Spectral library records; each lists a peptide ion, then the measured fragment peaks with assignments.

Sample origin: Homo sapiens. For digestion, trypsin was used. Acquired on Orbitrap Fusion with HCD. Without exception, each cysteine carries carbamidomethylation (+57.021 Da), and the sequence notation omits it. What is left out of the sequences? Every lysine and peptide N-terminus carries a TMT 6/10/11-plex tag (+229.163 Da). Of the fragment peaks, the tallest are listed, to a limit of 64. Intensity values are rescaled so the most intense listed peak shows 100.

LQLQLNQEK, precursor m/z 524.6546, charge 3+
m_z: 120.081 | h: 6
m_z: 132.077 | h: 5
m_z: 175.120 | h: 3
m_z: 183.113 | h: 3
m_z: 195.077 | h: 2
m_z: 197.128 | h: 8
m_z: 201.085 | h: 2
m_z: 209.057 | h: 2
m_z: 222.163 | h: 6
m_z: 226.082 | h: 4
m_z: 226.276 | h: 12
m_z: 228.132 | h: 3
m_z: 230.170 | h: 39 | annotation: cleaved tag
m_z: 230.196 | h: 3
m_z: 236.160 | h: 11
m_z: 242.151 | h: 4 | annotation: int(QL)
m_z: 242.381 | h: 2
m_z: 270.190 | h: 2
m_z: 292.703 | h: 3
m_z: 308.187 | h: 6 | annotation: y3-H2O++
m_z: 315.258 | h: 5 | annotation: a1
m_z: 339.166 | h: 2
m_z: 343.253 | h: 23 | annotation: b1
m_z: 348.190 | h: 2
m_z: 356.697 | h: 5
m_z: 357.187 | h: 3
m_z: 360.279 | h: 9
m_z: 375.269 | h: 2
m_z: 376.275 | h: 54 | annotation: y1
m_z: 433.296 | h: 6
m_z: 443.318 | h: 5 | annotation: a2
m_z: 470.307 | h: 3
m_z: 471.312 | h: 100 | annotation: b2
m_z: 487.308 | h: 11 | annotation: y2-H2O
m_z: 505.319 | h: 30 | annotation: y2
m_z: 556.402 | h: 12 | annotation: a3
m_z: 567.371 | h: 4 | annotation: b3-NH3
m_z: 573.356 | h: 2
m_z: 583.402 | h: 3
m_z: 584.396 | h: 48 | annotation: b3
m_z: 598.351 | h: 2
m_z: 601.426 | h: 11
m_z: 615.359 | h: 3 | annotation: y8++
m_z: 616.346 | h: 14 | annotation: y3-NH3
m_z: 619.353 | h: 3
m_z: 633.378 | h: 16 | annotation: y3
m_z: 637.356 | h: 3
m_z: 643.362 | h: 3
m_z: 684.465 | h: 10 | annotation: a4
m_z: 711.453 | h: 3
m_z: 712.457 | h: 45 | annotation: b4
m_z: 713.481 | h: 12
m_z: 730.390 | h: 8 | annotation: y4-NH3
m_z: 747.417 | h: 14 | annotation: y4
m_z: 758.393 | h: 3
m_z: 797.539 | h: 3 | annotation: a5
m_z: 803.430 | h: 3
m_z: 825.542 | h: 7 | annotation: b5
m_z: 843.477 | h: 4 | annotation: y5-NH3
m_z: 860.504 | h: 3 | annotation: y5
m_z: 939.584 | h: 4 | annotation: b6
m_z: 1140.692 | h: 2
m_z: 1319.270 | h: 2
P(correct): 99%

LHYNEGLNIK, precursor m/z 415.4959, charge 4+
m_z: 120.080 | h: 11
m_z: 136.075 | h: 33 | annotation: Y immonium
m_z: 155.118 | h: 7
m_z: 167.093 | h: 14
m_z: 172.076 | h: 9
m_z: 173.149 | h: 8
m_z: 175.118 | h: 10
m_z: 183.112 | h: 11
m_z: 189.102 | h: 17
m_z: 206.641 | h: 7
m_z: 217.097 | h: 19
m_z: 226.253 | h: 6
m_z: 226.283 | h: 11
m_z: 230.169 | h: 86 | annotation: cleaved tag
m_z: 245.092 | h: 9
m_z: 247.196 | h: 8
m_z: 248.181 | h: 9
m_z: 299.678 | h: 29
m_z: 315.256 | h: 25 | annotation: a1
m_z: 328.684 | h: 9
m_z: 338.181 | h: 38
m_z: 343.253 | h: 37 | annotation: b1
m_z: 344.211 | h: 95
m_z: 345.888 | h: 10
m_z: 354.558 | h: 23
m_z: 356.222 | h: 12
m_z: 358.149 | h: 8
m_z: 360.562 | h: 40
m_z: 365.216 | h: 6
m_z: 372.279 | h: 7
m_z: 376.275 | h: 96 | annotation: y1
m_z: 379.213 | h: 11 | annotation: b4++
m_z: 382.240 | h: 6
m_z: 388.245 | h: 7
m_z: 399.242 | h: 35
m_z: 400.274 | h: 100
m_z: 412.761 | h: 16
m_z: 429.298 | h: 12
m_z: 441.273 | h: 7
m_z: 443.316 | h: 27
m_z: 443.732 | h: 10 | annotation: b5++
m_z: 449.289 | h: 7
m_z: 453.208 | h: 8
m_z: 454.282 | h: 9
m_z: 457.220 | h: 7
m_z: 457.296 | h: 39
m_z: 463.283 | h: 9
m_z: 463.734 | h: 9 | annotation: b6-NH3++
m_z: 471.310 | h: 52
m_z: 472.247 | h: 24 | annotation: b6++
m_z: 480.318 | h: 17 | annotation: b2
m_z: 480.776 | h: 73
m_z: 489.359 | h: 17 | annotation: y2
m_z: 530.309 | h: 29
m_z: 572.359 | h: 7
m_z: 585.272 | h: 7
m_z: 585.824 | h: 47
m_z: 594.830 | h: 9
m_z: 600.352 | h: 18
m_z: 603.401 | h: 12 | annotation: y3
m_z: 643.373 | h: 5 | annotation: b3
m_z: 661.328 | h: 8
m_z: 682.296 | h: 7
m_z: 718.404 | h: 10
P(correct): 99%

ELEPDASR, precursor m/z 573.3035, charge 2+
m_z: 158.092 | h: 18 | annotation: y1-NH3
m_z: 166.062 | h: 4
m_z: 173.150 | h: 6
m_z: 175.119 | h: 47 | annotation: y1
m_z: 175.136 | h: 4
m_z: 175.156 | h: 5
m_z: 176.160 | h: 9
m_z: 186.154 | h: 4
m_z: 188.159 | h: 12
m_z: 207.123 | h: 4
m_z: 213.087 | h: 11
m_z: 226.270 | h: 18
m_z: 230.170 | h: 100 | annotation: cleaved tag
m_z: 235.119 | h: 8
m_z: 245.124 | h: 9 | annotation: y2-NH3
m_z: 247.197 | h: 4
m_z: 248.180 | h: 10
m_z: 262.151 | h: 13 | annotation: y2
m_z: 273.212 | h: 6
m_z: 284.124 | h: 5 | annotation: int(PDA)
m_z: 316.162 | h: 5 | annotation: y3-NH3
m_z: 317.205 | h: 4
m_z: 321.194 | h: 10
m_z: 331.217 | h: 12 | annotation: a1
m_z: 333.188 | h: 43 | annotation: y3
m_z: 344.212 | h: 8
m_z: 345.197 | h: 4
m_z: 359.211 | h: 21 | annotation: b1
m_z: 376.275 | h: 23
m_z: 385.692 | h: 5
m_z: 390.202 | h: 5
m_z: 402.220 | h: 4
m_z: 457.296 | h: 7
m_z: 458.284 | h: 6
m_z: 472.296 | h: 13 | annotation: b2
m_z: 473.321 | h: 6
m_z: 491.247 | h: 9
m_z: 504.275 | h: 10
m_z: 528.239 | h: 6 | annotation: y5-NH3
m_z: 530.325 | h: 4
m_z: 541.807 | h: 8
m_z: 545.265 | h: 20 | annotation: y5
m_z: 546.275 | h: 4
m_z: 564.301 | h: 5 | annotation: prec-H2O++
m_z: 586.338 | h: 7
m_z: 590.317 | h: 5
m_z: 601.338 | h: 33 | annotation: b3
m_z: 602.350 | h: 8
m_z: 633.318 | h: 13
m_z: 705.336 | h: 10
m_z: 762.363 | h: 8
m_z: 770.379 | h: 4
m_z: 787.395 | h: 9 | annotation: y7
m_z: 813.418 | h: 31 | annotation: b5
m_z: 821.403 | h: 6
m_z: 831.384 | h: 4
m_z: 849.399 | h: 7
m_z: 916.469 | h: 5
m_z: 970.498 | h: 7
m_z: 986.529 | h: 4
m_z: 987.501 | h: 18
m_z: 988.487 | h: 26
m_z: 991.483 | h: 13
m_z: 992.548 | h: 4
P(correct): 99%

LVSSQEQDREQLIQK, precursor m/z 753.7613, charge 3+
m_z: 173.149 | h: 7
m_z: 175.156 | h: 5
m_z: 188.159 | h: 7
m_z: 226.282 | h: 7
m_z: 230.169 | h: 100 | annotation: cleaved tag
m_z: 248.180 | h: 5
m_z: 315.258 | h: 21 | annotation: a1
m_z: 343.253 | h: 41 | annotation: b1
m_z: 376.275 | h: 30 | annotation: y1
m_z: 414.326 | h: 6 | annotation: a2
m_z: 442.322 | h: 24 | annotation: b2
m_z: 473.329 | h: 5
m_z: 487.309 | h: 6 | annotation: y2-NH3
m_z: 504.332 | h: 29 | annotation: y2
m_z: 529.353 | h: 9 | annotation: b3
m_z: 563.840 | h: 4 | annotation: y7-NH3++
m_z: 572.355 | h: 27 | annotation: y7++
m_z: 616.385 | h: 8 | annotation: b4
m_z: 617.414 | h: 23 | annotation: y3
m_z: 636.840 | h: 5 | annotation: b9++
m_z: 643.438 | h: 4
m_z: 687.367 | h: 4
m_z: 693.893 | h: 10 | annotation: y9++
m_z: 694.404 | h: 7
m_z: 730.512 | h: 10 | annotation: y4
m_z: 734.374 | h: 5
m_z: 744.441 | h: 13 | annotation: b5
m_z: 747.758 | h: 6 | annotation: prec-H2O+++
m_z: 748.088 | h: 11 | annotation: prec-NH3+++
m_z: 765.389 | h: 8 | annotation: b11++
m_z: 807.939 | h: 5
m_z: 821.934 | h: 8 | annotation: b12++
m_z: 841.531 | h: 4 | annotation: y5-NH3
m_z: 858.574 | h: 7
m_z: 865.958 | h: 6 | annotation: y12++
m_z: 873.481 | h: 15 | annotation: b6
m_z: 878.477 | h: 4 | annotation: b13++
m_z: 878.971 | h: 5
m_z: 909.478 | h: 13 | annotation: y13++
m_z: 942.505 | h: 8 | annotation: b14++
m_z: 951.509 | h: 10
m_z: 959.014 | h: 18 | annotation: y14++
m_z: 986.582 | h: 5
m_z: 987.593 | h: 12 | annotation: y6
m_z: 989.584 | h: 5
m_z: 1001.560 | h: 5 | annotation: b7
m_z: 1002.547 | h: 3
m_z: 1015.561 | h: 12
m_z: 1016.538 | h: 7
m_z: 1042.565 | h: 4
m_z: 1043.065 | h: 10
m_z: 1051.090 | h: 16
m_z: 1051.579 | h: 55
m_z: 1054.060 | h: 14
m_z: 1116.567 | h: 15 | annotation: b8
m_z: 1384.684 | h: 4 | annotation: b10-NH3
m_z: 1660.856 | h: 5
m_z: 1661.826 | h: 4
m_z: 1663.828 | h: 5
m_z: 1759.895 | h: 4
m_z: 1762.914 | h: 4
m_z: 1945.019 | h: 13
m_z: 1949.049 | h: 10
m_z: 1951.029 | h: 8
P(correct): 99%

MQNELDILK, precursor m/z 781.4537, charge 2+
m_z: 120.080 | h: 5
m_z: 143.242 | h: 2
m_z: 154.295 | h: 2
m_z: 157.131 | h: 3
m_z: 157.582 | h: 2
m_z: 168.822 | h: 2
m_z: 173.149 | h: 7
m_z: 175.119 | h: 3
m_z: 175.156 | h: 6
m_z: 186.152 | h: 5
m_z: 188.159 | h: 5
m_z: 188.307 | h: 3
m_z: 194.958 | h: 3
m_z: 201.123 | h: 3
m_z: 226.258 | h: 16
m_z: 226.290 | h: 6
m_z: 230.169 | h: 100 | annotation: cleaved tag
m_z: 248.180 | h: 16
m_z: 269.407 | h: 3
m_z: 333.214 | h: 20 | annotation: a1
m_z: 361.210 | h: 33 | annotation: b1
m_z: 362.219 | h: 3
m_z: 376.274 | h: 52 | annotation: y1
m_z: 386.155 | h: 3
m_z: 461.271 | h: 9 | annotation: a2
m_z: 472.205 | h: 3 | annotation: int(NELD)
m_z: 489.268 | h: 18 | annotation: b2
m_z: 489.359 | h: 27 | annotation: y2
m_z: 506.292 | h: 4
m_z: 542.346 | h: 3
m_z: 575.321 | h: 6 | annotation: a3
m_z: 602.444 | h: 37 | annotation: y3
m_z: 603.309 | h: 16 | annotation: b3
m_z: 649.812 | h: 3
m_z: 700.439 | h: 3 | annotation: y4-NH3
m_z: 704.357 | h: 17 | annotation: a4
m_z: 717.466 | h: 19 | annotation: y4
m_z: 732.350 | h: 28 | annotation: b4
m_z: 733.365 | h: 11
m_z: 772.429 | h: 4
m_z: 772.938 | h: 13 | annotation: prec-NH3++
m_z: 817.422 | h: 6
m_z: 830.550 | h: 14 | annotation: y5
m_z: 831.537 | h: 4
m_z: 845.430 | h: 9 | annotation: b5
m_z: 862.464 | h: 3
m_z: 943.445 | h: 5 | annotation: b6-NH3
m_z: 959.602 | h: 5 | annotation: y6
m_z: 960.461 | h: 81 | annotation: b6
m_z: 1045.543 | h: 5
m_z: 1056.582 | h: 3
m_z: 1073.560 | h: 27 | annotation: b7
m_z: 1184.671 | h: 4 | annotation: y8-NH3
m_z: 1186.631 | h: 16 | annotation: b8
m_z: 1201.704 | h: 6 | annotation: y8
m_z: 1332.738 | h: 7
m_z: 1386.769 | h: 4
m_z: 1387.757 | h: 8
m_z: 1389.739 | h: 6
m_z: 1403.787 | h: 14
m_z: 1404.772 | h: 34
P(correct): 99%

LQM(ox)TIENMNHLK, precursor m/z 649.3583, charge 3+
m_z: 120.080 | h: 19
m_z: 136.076 | h: 10
m_z: 159.091 | h: 8
m_z: 175.119 | h: 26
m_z: 188.160 | h: 6
m_z: 226.258 | h: 10
m_z: 226.289 | h: 5
m_z: 230.170 | h: 100 | annotation: cleaved tag
m_z: 248.180 | h: 35
m_z: 313.713 | h: 13 | annotation: y3++
m_z: 315.258 | h: 17 | annotation: a1
m_z: 343.253 | h: 27 | annotation: b1
m_z: 353.707 | h: 8
m_z: 359.212 | h: 9
m_z: 376.275 | h: 96 | annotation: y1
m_z: 414.290 | h: 5
m_z: 443.319 | h: 6 | annotation: a2
m_z: 458.282 | h: 7
m_z: 463.310 | h: 6
m_z: 471.313 | h: 15 | annotation: b2
m_z: 473.254 | h: 6
m_z: 473.328 | h: 18
m_z: 489.359 | h: 55 | annotation: y2
m_z: 501.283 | h: 13
m_z: 543.361 | h: 8
m_z: 551.860 | h: 35
m_z: 559.340 | h: 8
m_z: 572.321 | h: 11
m_z: 586.427 | h: 13
m_z: 600.355 | h: 12
m_z: 622.355 | h: 6
m_z: 626.422 | h: 17 | annotation: y3
m_z: 627.408 | h: 6
m_z: 628.365 | h: 6
m_z: 640.386 | h: 5
m_z: 643.396 | h: 6
m_z: 655.394 | h: 14 | annotation: b4-CH4SO
m_z: 671.395 | h: 10
m_z: 687.353 | h: 10
m_z: 688.365 | h: 5
m_z: 701.410 | h: 7
m_z: 702.393 | h: 5
m_z: 719.394 | h: 10 | annotation: b4
m_z: 723.430 | h: 6 | annotation: y4-NH3
m_z: 729.402 | h: 5
m_z: 740.463 | h: 14 | annotation: y4
m_z: 758.403 | h: 13
m_z: 768.487 | h: 12
m_z: 802.442 | h: 6
m_z: 802.953 | h: 6
m_z: 844.420 | h: 17
m_z: 871.488 | h: 7 | annotation: y5
m_z: 894.488 | h: 5
m_z: 895.006 | h: 7
m_z: 895.503 | h: 9
m_z: 897.515 | h: 11
m_z: 912.430 | h: 8
m_z: 961.518 | h: 8 | annotation: b6
m_z: 1011.568 | h: 11 | annotation: b7-CH4SO
m_z: 1075.562 | h: 6 | annotation: b7
m_z: 1134.494 | h: 6
m_z: 1140.598 | h: 5
m_z: 1141.601 | h: 10
m_z: 1142.615 | h: 12
P(correct): 99%